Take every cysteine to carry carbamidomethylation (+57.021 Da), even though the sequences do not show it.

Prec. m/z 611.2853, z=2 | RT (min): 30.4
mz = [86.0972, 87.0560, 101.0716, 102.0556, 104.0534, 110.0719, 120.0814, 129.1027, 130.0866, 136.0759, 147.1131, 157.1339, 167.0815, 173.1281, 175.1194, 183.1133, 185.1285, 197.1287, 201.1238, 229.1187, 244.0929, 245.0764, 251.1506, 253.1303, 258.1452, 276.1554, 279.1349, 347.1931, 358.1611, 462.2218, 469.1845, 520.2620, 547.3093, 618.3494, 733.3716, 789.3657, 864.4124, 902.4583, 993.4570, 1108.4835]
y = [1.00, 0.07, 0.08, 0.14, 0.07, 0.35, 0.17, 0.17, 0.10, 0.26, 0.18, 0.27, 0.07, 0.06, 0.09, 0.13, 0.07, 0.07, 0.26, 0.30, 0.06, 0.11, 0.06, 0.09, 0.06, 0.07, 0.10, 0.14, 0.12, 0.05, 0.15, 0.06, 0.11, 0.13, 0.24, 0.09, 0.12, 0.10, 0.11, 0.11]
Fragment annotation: [(147.1131, "y1"), (276.1554, "y2"), (347.1931, "y3"), (547.3093, "y5"), (618.3494, "y6"), (733.3716, "y7"), (864.4124, "y8"), (993.4570, "y9"), (1108.4835, "y10"), (229.1187, "b2"), (358.1611, "b3"), (129.1027, "y1-H2O"), (130.0866, "y1-NH3"), (258.1452, "y2-H2O"), (201.1238, "a2"), (157.1339, "internal LA-CO"), (185.1285, "internal LA"), (245.0764, "internal DE"), (86.0972, "Imm-L/I"), (102.0556, "Imm-E"), (104.0534, "Imm-M")]
Putative IDs:
1. LDEMDASLAEK, 90%
Mods: none
Molecular formula: C50H84N12O21S
Bonds covered: 9 of 10

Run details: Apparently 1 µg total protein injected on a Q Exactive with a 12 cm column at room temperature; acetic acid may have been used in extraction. Protease for the digest: trypsin. For these spectra the fragmentation method was HCD.